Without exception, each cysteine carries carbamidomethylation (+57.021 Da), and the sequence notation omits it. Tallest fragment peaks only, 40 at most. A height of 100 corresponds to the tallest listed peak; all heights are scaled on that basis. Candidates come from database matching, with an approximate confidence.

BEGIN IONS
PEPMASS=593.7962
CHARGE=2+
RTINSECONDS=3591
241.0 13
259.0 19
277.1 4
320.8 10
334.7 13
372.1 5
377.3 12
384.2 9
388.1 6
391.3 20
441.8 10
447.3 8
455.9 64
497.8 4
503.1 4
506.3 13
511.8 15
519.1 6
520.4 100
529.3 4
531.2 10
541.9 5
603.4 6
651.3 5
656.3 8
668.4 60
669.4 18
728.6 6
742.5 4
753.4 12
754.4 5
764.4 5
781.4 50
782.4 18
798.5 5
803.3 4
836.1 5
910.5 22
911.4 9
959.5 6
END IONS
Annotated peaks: 259.0 y2-H2O, 277.1 y2, 334.7 b5(2+), 384.2 b3, 388.1 y3-H2O, 391.3 b6(2+), 455.9 b7(2+), 519.1 y4, 520.4 b8(2+), 531.2 b4, 651.3 b5-NH3, 656.3 y5, 668.4 b5, 669.4 b5+i, 753.4 a6, 764.4 b6-NH3, 781.4 b6, 782.4 b6+i, 803.3 y6, 910.5 b7, 911.4 b7+i, 959.5 y7
Rank 1: NLRFHIEEE
Confidence: high, 99%
PTMs: none; Molecular formula: C52H79N15O17; Precursor error: +0.0 ppm; Bond coverage: 7 of 8; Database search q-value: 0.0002; Source protein: Phosphoglycerate kinase (pgk1, O60101); Location: 120-128; Precursor neutral mass: 1185.578 Da

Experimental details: Origin (species): Schizosaccharomyces pombe OY26. Recorded for this sample: strain: oy26; material: whole cell lysate; extract: in-gel digest with GluC. Peptides were generated by digestion with Glu-C. How were the spectra acquired? On LTQ Orbitrap Elite, using CID. MS2 resolution: low (0.5 m/z tolerance).